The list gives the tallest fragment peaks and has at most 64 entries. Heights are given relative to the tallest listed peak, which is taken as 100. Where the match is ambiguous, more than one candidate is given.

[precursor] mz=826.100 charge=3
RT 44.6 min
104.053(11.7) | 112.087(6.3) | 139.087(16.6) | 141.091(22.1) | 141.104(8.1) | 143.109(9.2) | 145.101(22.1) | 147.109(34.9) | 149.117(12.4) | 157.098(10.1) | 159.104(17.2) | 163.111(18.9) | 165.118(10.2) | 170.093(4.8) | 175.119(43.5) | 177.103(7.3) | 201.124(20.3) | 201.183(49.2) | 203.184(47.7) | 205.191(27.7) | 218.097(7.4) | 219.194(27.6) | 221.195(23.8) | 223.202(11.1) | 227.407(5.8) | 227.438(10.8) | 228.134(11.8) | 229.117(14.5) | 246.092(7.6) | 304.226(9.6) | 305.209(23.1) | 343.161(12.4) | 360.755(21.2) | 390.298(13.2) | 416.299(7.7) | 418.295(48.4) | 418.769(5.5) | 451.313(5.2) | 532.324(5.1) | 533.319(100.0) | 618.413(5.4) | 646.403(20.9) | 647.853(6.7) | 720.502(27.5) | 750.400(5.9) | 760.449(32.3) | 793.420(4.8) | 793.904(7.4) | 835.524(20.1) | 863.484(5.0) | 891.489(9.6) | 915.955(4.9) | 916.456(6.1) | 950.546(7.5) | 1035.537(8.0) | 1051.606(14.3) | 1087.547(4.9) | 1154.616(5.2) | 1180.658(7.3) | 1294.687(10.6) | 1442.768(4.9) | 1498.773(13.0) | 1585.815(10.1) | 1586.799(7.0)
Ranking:
1) [+304.2054]-IDINMSGFNETDDLK[+304.2054]R	0.99
PTMs: an iTRAQ 8-plex tag on the N-terminus and an iTRAQ 8-plex tag on K15
Molecular formula: C92[13C]14H174N28[15N]2O35S
Calculated mass: 2475.2889 Da
Share of listed intensity explained: 52%
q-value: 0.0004
Protein: Plastin-3 (PLS3, A0A452F6N4)
Taxon: Capra hircus
Residues the ladder does not order: L14-K15
Peak assignments:
104.053(11.7) "immonium M" | 112.087(6.3) "immonium R-NH3" | 139.087(16.6) "none" | 141.091(22.1) "none" | 141.104(8.1) "none" | 143.109(9.2) "none" | 145.101(22.1) "none" | 147.109(34.9) "none" | 149.117(12.4) "none" | 157.098(10.1) "none" | 159.104(17.2) "none" | 163.111(18.9) "none" | 165.118(10.2) "none" | 170.093(4.8) "none" | 175.119(43.5) "y1" | 177.103(7.3) "none" | 201.124(20.3) "internal-DI-CO" | 201.183(49.2) "none" | 203.184(47.7) "none" | 205.191(27.7) "none" | 218.097(7.4) "internal-NM-CO" | 219.194(27.6) "none" | 221.195(23.8) "none" | 223.202(11.1) "none" | 227.407(5.8) "none" | 227.438(10.8) "none" | 228.134(11.8) "internal-IN" | 229.117(14.5) "internal-DI" | 246.092(7.6) "internal-NM" | 304.226(9.6) "none" | 305.209(23.1) "none" | 343.161(12.4) "internal-DIN" | 360.755(21.2) "y3^2+" | 390.298(13.2) "a1" | 416.299(7.7) "none" | 418.295(48.4) "b1" | 418.769(5.5) "none" | 451.313(5.2) "none" | 532.324(5.1) "none" | 533.319(100.0) "b2" | 618.413(5.4) "a3" | 646.403(20.9) "b3" | 647.853(6.7) "y8^2+" | 720.502(27.5) "y3" | 750.400(5.9) "none" | 760.449(32.3) "b4" | 793.420(4.8) "y11^2+" | 793.904(7.4) "none" | 835.524(20.1) "y4" | 863.484(5.0) "none" | 891.489(9.6) "b5" | 915.955(4.9) "y13^2+" | 916.456(6.1) "y13^2+ isotope" | 950.546(7.5) "y5" | 1035.537(8.0) "b7" | 1051.606(14.3) "y6" | 1087.547(4.9) "none" | 1154.616(5.2) "none" | 1180.658(7.3) "y7" | 1294.687(10.6) "y8" | 1442.768(4.9) "none" | 1498.773(13.0) "y10" | 1585.815(10.1) "y11" | 1586.799(7.0) "none"

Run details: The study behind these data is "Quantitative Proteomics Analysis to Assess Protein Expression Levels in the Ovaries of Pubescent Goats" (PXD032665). The sample originates from Capra hircus. Sample conditions: strain: Anhui white goat; material: ovary; itraq mix: prepubertal and pubertal ovaries. The protein sample was treated with trypsin for digestion. Analysis was carried out on Q Exactive HF.